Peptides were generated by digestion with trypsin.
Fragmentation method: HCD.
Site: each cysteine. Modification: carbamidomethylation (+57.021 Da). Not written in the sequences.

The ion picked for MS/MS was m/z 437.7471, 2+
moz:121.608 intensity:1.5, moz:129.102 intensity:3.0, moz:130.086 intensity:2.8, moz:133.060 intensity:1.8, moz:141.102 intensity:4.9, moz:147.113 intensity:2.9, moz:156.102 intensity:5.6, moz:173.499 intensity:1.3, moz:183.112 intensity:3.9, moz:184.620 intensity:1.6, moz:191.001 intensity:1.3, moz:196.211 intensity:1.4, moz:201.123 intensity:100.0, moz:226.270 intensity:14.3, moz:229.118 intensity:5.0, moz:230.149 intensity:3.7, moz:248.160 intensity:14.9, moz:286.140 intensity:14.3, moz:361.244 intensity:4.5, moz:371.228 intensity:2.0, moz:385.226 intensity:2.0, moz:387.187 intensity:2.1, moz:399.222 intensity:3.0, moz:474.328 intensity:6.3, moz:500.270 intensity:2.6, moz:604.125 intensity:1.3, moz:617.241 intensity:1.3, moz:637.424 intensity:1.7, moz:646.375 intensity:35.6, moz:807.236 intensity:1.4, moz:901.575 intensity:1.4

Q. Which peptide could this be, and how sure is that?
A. DIGDIITK [secure]

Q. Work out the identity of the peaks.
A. {"y1-H2O": 129.102, "y1-NH3": 130.086, "y1": 147.113, "a2": 201.123, "b2": 229.118, "y2-H2O": 230.149, "y2": 248.160, "b3": 286.140, "y3": 361.244, "y7-H2O++": 371.228, "internal IGDI": 399.222, "y4": 474.328, "y6": 646.375}

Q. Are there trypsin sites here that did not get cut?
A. No missed cleavages.